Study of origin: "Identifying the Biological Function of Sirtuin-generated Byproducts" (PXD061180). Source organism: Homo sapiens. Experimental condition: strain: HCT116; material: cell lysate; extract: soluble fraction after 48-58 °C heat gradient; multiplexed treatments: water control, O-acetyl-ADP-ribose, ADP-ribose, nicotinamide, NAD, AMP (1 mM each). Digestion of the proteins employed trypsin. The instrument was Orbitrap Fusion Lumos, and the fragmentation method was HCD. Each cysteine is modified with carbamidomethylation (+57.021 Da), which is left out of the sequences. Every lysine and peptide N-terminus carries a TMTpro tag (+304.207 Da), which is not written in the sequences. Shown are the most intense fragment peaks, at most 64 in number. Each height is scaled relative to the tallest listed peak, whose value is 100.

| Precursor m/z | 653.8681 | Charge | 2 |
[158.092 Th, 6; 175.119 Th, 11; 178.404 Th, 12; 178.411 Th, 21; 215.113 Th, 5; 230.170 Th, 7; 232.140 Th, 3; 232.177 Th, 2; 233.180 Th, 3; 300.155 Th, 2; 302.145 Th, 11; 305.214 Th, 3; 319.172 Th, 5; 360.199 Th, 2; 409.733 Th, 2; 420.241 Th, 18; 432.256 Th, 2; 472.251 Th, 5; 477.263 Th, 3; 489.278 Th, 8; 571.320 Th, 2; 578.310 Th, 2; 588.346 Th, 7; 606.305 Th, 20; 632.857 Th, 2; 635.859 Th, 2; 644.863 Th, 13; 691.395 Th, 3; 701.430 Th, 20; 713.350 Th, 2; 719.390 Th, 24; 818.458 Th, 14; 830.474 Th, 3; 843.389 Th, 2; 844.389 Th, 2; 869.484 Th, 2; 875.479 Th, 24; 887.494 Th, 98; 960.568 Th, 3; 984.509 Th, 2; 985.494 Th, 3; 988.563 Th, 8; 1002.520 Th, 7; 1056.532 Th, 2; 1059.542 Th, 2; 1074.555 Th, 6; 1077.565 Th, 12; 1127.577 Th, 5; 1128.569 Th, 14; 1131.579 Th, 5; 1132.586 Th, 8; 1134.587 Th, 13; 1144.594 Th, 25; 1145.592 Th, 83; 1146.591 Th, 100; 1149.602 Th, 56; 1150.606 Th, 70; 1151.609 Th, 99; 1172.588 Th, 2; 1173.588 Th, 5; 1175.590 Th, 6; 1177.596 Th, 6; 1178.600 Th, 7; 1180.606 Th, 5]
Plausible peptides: {"DGEIVGLSGR": 0.99}
Chemical formula: C49[13C]7H96N14[15N]2O19
Monoisotopic mass: 1305.7213 Da
Precursor mass error: +0.3 ppm
Matched intensity: 35%
Organism: Homo sapiens
Assignments: 175.119 [y1] | 232.140 [y2] | 319.172 [y3] | 432.256 [y4] | 489.278 [y5] | 588.346 [y6] | 701.430 [y7] | 830.474 [y8] | 887.494 [y9] | 420.241 [b1] | 477.263 [b2] | 606.305 [b3] | 719.390 [b4] | 818.458 [b5] | 875.479 [b6] | 988.563 [b7] | 158.092 [y1-NH3] | 215.113 [y2-NH3] | 302.145 [y3-NH3] | 472.251 [y5-NH3] | 571.320 [y6-NH3] | 869.484 [y9-H2O] | 578.310 [a3] | 691.395 [a4] | 960.568 [a7] | 644.863 [prec-H2O²⁺] | 300.155 [internal GEI] | 305.214 [intact tag]